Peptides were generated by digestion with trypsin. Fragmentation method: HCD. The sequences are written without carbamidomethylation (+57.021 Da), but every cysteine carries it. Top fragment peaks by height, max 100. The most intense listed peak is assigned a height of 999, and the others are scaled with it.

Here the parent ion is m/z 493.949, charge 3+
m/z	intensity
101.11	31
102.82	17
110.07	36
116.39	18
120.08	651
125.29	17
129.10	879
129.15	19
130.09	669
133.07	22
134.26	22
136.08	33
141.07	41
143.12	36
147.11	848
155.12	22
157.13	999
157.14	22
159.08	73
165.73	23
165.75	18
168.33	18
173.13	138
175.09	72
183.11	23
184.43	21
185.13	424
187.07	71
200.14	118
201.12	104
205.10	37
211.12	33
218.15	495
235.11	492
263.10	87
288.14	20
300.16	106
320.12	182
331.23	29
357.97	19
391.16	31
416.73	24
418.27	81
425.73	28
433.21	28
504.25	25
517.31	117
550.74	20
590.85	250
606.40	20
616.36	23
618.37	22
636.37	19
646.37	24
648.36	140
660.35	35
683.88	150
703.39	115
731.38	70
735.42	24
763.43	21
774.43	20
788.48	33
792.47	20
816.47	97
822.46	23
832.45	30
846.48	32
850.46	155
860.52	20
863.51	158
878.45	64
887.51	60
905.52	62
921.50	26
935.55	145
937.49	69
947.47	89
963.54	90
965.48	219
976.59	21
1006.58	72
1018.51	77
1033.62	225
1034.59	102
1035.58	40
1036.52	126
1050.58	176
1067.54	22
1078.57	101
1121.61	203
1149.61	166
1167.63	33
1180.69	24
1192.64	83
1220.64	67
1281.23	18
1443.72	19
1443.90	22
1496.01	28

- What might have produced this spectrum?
  1) LADFGLARAFSLAK (almost certain, 99%)

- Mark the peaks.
  * 101.11 = imm K
* 120.08 = imm F
* 129.10 = y1-18
* 130.09 = y1-17
* 147.11 = y1
* 157.13 = a2
* 159.08 = int. AD-28
* 185.13 = b2
* 187.07 = int. AD
* 200.14 = y2-18
* 201.12 = y2-17
* 205.10 = int. FG
* 218.15 = y2
* 235.11 = int. FS
* 263.10 = int. DF
* 300.16 = b3
* 320.12 = int. DFG
* 331.23 = y3
* 391.16 = int. ADFG
* 418.27 = y4
* 433.21 = int. DFGL
* 504.25 = b5
* 517.31 = y10^2+
* 590.85 = y11^2+
* 618.37 = y6-18
* 636.37 = y6
* 648.36 = y12^2+
* 683.88 = y13^2+
* 792.47 = y7
* 846.48 = y8-17
* 863.51 = y8
* 976.59 = y9
* 1033.62 = y10
* 1121.61 = a11
* 1149.61 = b11
* 1180.69 = y11

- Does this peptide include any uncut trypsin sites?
  Missed sites: 1, after R8.

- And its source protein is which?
  Cyclin-dependent kinase 9 (Cdk9, Q99J95), residues 165 to 178.